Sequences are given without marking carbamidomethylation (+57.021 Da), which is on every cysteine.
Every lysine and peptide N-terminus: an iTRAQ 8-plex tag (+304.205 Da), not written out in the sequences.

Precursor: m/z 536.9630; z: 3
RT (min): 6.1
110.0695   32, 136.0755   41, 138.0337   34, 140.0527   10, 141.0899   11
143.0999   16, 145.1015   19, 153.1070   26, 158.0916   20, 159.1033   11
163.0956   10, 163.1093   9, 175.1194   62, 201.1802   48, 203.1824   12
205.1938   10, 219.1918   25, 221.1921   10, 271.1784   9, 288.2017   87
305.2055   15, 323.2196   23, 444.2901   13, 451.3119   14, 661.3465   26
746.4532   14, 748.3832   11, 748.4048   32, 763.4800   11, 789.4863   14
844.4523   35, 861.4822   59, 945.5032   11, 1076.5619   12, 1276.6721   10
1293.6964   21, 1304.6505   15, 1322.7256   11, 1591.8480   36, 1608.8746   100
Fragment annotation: 175.1194: y1 | 288.2017: y2 | 748.4048: y6 | 746.4532: b3 | 861.4822: b4 | 661.3465: b8^2 | 158.0916: y1-17 | 271.1784: y2-17 | 844.4523: b4-17 | 945.5032: b5-17 | 1076.5619: b6-17 | 1304.6505: b8-17 | 1608.8746: p
Putative peptide: RREDTMVEIR, strong
Mods: only the fixed ones | Formula: C59[13C]7H117N22[15N]O21S | Monoisotopic mass: 1607.8720 Da | Precursor mass error: -3.0 ppm | Explained intensity: 49% | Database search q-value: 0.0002 | Precursor neutral mass: 1607.867 Da | Residues the ladder does not order: R1-E3, T5-E8

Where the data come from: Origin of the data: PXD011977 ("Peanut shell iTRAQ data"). This sample is of Arachis hypogaea origin. Recorded for this sample: run type: fraction series; material: shell; extract: high-pH reversed-phase peptide fraction; itraq channels: mixed treatment conditions. Proteins were subjected to digestion with trypsin. For these measurements the instrument was TripleTOF 5600.